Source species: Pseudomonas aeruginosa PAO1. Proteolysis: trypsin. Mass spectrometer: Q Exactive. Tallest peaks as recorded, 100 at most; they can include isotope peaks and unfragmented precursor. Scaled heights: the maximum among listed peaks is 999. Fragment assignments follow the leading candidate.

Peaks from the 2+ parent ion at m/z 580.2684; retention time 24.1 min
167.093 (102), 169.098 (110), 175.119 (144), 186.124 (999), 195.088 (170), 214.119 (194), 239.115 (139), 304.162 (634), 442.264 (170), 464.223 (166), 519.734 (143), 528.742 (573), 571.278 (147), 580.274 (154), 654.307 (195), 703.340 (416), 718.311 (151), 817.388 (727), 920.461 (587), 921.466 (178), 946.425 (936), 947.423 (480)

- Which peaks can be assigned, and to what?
  175.119	y1
304.162	y2
703.340	y6
817.388	y7
946.425	y8
214.119	b2
186.124	a2
580.274	precursor(2+)
947.423	y8 iso1

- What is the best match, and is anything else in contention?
  NVENVQGDER - 99%

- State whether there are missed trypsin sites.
  Zero missed sites.

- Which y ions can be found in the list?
  y1, y2, y6, y7 and y8.

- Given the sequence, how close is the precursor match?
  Computed m/z 580.2705, giving -3.7 ppm error.

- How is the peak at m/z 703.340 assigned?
  m/z 703.340 corresponds to y6, i.e. the last 6 residues (VQGDER), charge 1+.